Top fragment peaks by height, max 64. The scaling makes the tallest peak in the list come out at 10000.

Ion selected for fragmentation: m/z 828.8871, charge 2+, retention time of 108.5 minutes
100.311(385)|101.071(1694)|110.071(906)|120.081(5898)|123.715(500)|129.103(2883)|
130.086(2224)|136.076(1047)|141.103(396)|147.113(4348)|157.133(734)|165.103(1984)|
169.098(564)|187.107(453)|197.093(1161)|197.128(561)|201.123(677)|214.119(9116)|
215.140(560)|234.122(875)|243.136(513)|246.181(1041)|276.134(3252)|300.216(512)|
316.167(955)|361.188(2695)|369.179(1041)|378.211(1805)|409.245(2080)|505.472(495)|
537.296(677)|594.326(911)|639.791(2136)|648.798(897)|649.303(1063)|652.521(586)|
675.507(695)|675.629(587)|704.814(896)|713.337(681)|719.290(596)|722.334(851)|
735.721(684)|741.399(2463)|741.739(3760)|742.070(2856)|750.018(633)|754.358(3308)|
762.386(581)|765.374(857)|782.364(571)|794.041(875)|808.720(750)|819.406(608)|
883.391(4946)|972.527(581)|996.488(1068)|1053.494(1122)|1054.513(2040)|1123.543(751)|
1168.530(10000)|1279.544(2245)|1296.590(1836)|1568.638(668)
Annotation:
101.071  Q immonium
120.081  F immonium
129.103  y1-H2O+
130.086  y1-NH3+
136.076  Y immonium
147.113  y1+
197.093  b2-NH3+
214.119  b2+
215.140  int IE-CO
243.136  int IE
246.181  y2+
276.134  int FQ
361.188  b3+
409.245  y3+
594.326  y6+
639.791  y12-H2O++
648.798  y12++
649.303  y12++ M+1
722.334  y13++
754.358  y7+
883.391  y8+
996.488  y9+
1168.530  y11+
1296.590  y12+
Proposed peptide: VNFQN(deam)GIEC(cam)GGAYVK - 0.99
Modified residues: deamidation on N5 and carbamidomethylation on C9
Precursor error: -1.0 ppm
Matched intensity: 62%
Bond coverage: 10 of 14
From protein: Calnexin (CANX, P27824)
Measured neutral mass: 1655.760 Da

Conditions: The sample comes from Homo sapiens. The fragmentation method was HCD.